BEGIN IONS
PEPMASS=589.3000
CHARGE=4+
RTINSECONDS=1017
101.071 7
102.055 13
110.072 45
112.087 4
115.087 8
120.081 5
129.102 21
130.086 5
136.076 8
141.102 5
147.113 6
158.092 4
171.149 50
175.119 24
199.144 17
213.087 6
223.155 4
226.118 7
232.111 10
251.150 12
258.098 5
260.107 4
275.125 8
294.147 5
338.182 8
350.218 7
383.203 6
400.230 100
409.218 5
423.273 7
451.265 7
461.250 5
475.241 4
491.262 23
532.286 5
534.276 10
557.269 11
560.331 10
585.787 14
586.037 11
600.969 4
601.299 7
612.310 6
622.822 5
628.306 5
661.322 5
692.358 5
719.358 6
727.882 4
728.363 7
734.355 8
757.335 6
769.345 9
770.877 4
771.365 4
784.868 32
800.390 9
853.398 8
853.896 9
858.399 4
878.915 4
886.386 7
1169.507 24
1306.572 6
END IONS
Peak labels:
ion	m/z
y1	175.119
y3	400.230
y5	612.310
y7	800.390
y14++	784.868
y15++	853.398
y19+++	719.358
b2	199.144
y1-NH3	158.092
y3-NH3	383.203
a2	171.149
internal PD	213.087
internal LH-CO	223.155
internal PQ	226.118
internal LH	251.150
internal HH	275.125
internal SLH	338.182
internal LSLH	451.265
internal SLHH	475.241
internal PDRTS	557.269
imm. Q	101.071
imm. H	110.072
imm. R-NH3	112.087
y15++ isotope	853.896
Suggested sequence: VVLSLHHPPDRTSDSTPDPQR
How sure: fairly high
Modifications: none | Molecular formula: C100H160N32O34 | Theoretical neutral mass: 2353.1775 Da | Error: -2.8 ppm | Explained intensity: 56% | From protein: Nuclear pore complex protein Nup98-Nup96 (NUP98, P52948) | Location: 1757-1777 | Protein's organism: Homo sapiens

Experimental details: Taxonomy: Homo sapiens. Sample details: material: peripheral blood mononuclear cells; treatment: inflammatory stimulation; extract: nuclear proteins; method: Q Exactive LC-MS/MS. enzyme=trypsin. Acquired with HCD fragmentation.